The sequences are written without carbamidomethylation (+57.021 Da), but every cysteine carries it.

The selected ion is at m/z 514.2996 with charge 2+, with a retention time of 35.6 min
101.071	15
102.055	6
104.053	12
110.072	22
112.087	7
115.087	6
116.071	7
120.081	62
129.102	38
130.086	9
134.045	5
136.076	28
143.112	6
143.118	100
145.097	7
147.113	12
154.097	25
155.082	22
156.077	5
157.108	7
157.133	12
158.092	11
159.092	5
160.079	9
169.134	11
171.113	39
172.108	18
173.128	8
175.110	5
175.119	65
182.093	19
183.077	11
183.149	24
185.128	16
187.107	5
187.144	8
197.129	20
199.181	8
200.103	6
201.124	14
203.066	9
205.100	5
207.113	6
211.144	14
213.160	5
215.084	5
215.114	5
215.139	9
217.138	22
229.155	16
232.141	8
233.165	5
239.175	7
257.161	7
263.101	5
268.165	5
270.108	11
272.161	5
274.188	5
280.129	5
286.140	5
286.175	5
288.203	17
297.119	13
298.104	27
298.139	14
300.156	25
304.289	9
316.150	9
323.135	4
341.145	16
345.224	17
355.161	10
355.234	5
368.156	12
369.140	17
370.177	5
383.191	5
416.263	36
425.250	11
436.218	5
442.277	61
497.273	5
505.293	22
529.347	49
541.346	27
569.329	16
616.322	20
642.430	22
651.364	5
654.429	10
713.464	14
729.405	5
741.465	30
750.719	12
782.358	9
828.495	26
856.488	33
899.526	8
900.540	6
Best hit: QADALLAAVR
Chance of being right: 0.99
Molecular formula: C44H78N14O14; Mass error: +2.4 ppm; Intensity explained: 31%; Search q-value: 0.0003; Stretches of unproven order: none
Peak annotations: y1 (175.119) | y2 (274.188) | y3 (345.224) | y4 (416.263) | y5 (529.347) | y6 (642.430) | y7 (713.464) | y8 (828.495) | y9 (899.526) | b2 (200.103) | y1-H2O (157.108) | y1-NH3 (158.092) | y2-NH3 (257.161) | b2-H2O (182.093) | b2-NH3 (183.077) | b3-H2O (297.119) | b3-NH3 (298.104) | b4-H2O (368.156) | b4-NH3 (369.140) | a1 (101.071) | a2 (172.108) | parent-H2O 2+ (505.293) | internal DAL (300.156) | internal LAAV (355.234) | imm R-NH3 (112.087)
Further peaks fit a co-eluting peptide: AVDSLVPIGR/2 at m/z 513.80, with b2 (171.113) | y2 (232.141) | b3 (286.140) | y4 (442.277) | y5 (541.346) | y6 (654.429) | y7 (741.465) | y8 (856.488)

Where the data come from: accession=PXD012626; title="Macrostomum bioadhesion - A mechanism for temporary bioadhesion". The sample was taken from Macrostomum lignano. The sample: strain: DV1. Proteins were proteolysed with trypsin. Precursors were fragmented using HCD; instrument: Q Exactive.